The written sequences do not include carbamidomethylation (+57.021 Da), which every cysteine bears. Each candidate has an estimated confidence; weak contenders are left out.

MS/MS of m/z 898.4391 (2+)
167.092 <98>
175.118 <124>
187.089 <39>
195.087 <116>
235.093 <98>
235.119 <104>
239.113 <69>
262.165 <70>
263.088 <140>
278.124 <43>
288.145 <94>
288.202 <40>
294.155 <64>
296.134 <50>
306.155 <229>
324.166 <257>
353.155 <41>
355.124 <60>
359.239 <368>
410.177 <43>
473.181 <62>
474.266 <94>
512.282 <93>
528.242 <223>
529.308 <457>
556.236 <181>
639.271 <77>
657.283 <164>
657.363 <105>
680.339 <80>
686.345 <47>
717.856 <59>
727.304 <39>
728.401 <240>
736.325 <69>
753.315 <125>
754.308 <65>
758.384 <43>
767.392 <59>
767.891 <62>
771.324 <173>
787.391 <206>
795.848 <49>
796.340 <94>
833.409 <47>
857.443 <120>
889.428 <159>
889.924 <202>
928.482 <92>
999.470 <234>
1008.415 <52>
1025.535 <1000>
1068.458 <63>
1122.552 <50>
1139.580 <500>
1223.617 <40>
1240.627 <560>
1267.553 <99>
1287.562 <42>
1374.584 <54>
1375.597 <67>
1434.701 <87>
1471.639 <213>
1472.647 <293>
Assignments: 167.092 -> GH-CO internal; 175.118 -> y1; 195.087 -> GH internal; 235.093 -> a2; 239.113 -> HT internal; 263.088 -> b2; 278.124 -> GHT-H2O internal; 294.155 -> VGH internal; 296.134 -> GHT internal; 353.155 -> HTN internal; 410.177 -> GHTN internal; 512.282 -> y5-NH3; 528.242 -> a5; 529.308 -> y5; 556.236 -> b5; 639.271 -> b6-H2O; 657.283 -> b6; 657.363 -> y6; 680.339 -> y13-H2O++; 717.856 -> y14++; 728.401 -> y7; 753.315 -> b7-H2O; 758.384 -> y15-H2O++; 767.392 -> y15++; 767.891 -> y15++ isotope; 771.324 -> b7; 857.443 -> y8; 889.428 -> prec-H2O++; 889.924 -> prec-NH3++; 928.482 -> y9; 1025.535 -> y10; 1068.458 -> b10; 1122.552 -> y11-NH3; 1139.580 -> y11; 1240.627 -> y12; 1267.553 -> b12; 1434.701 -> y14
ID: MMVGHTNPAEAQPGTVR, probability 90%
Modifications: none
Formula: C74H122N24O24S2
Calculated monoisotopic mass: 1794.8505 Da
Mass error: +7.3 ppm
Bonds covered: 11 of 16
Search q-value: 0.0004
Source protein: Nucleoside diphosphate kinase (NME4, A0A671W9T0)
Protein positions: 129-145
Organism: Sparus aurata

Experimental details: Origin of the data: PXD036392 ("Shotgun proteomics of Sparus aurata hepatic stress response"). Origin (species): Sparus aurata. Sample conditions: material: liver; trial: net handling; time: 45 days. The protease used was trypsin. Instrument used: Q Exactive.